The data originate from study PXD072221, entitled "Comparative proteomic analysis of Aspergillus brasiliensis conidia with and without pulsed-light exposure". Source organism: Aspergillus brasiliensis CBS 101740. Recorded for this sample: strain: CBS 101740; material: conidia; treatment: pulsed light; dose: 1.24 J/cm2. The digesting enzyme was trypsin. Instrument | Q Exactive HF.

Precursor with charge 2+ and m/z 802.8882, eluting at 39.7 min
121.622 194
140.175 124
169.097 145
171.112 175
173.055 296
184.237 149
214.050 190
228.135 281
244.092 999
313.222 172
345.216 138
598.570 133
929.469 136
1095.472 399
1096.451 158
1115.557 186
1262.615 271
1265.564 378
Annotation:
  171.112 internal-AV
  173.055 b2
  228.135 internal-GAV
  244.092 b3
  345.216 y3
  929.469 y8
  1115.557 y10
  1262.615 y11
Top candidate: DGAVFADQATFHPTK
Posterior probability: 0.90
PTMs: none
Molecular formula: C72H105N19O23
Calculated monoisotopic mass: 1603.7631 Da
Mass error: -0.8 ppm
Matched intensity: 55%
Cleavages seen: 6 of 14
Taxon: Aspergillus brasiliensis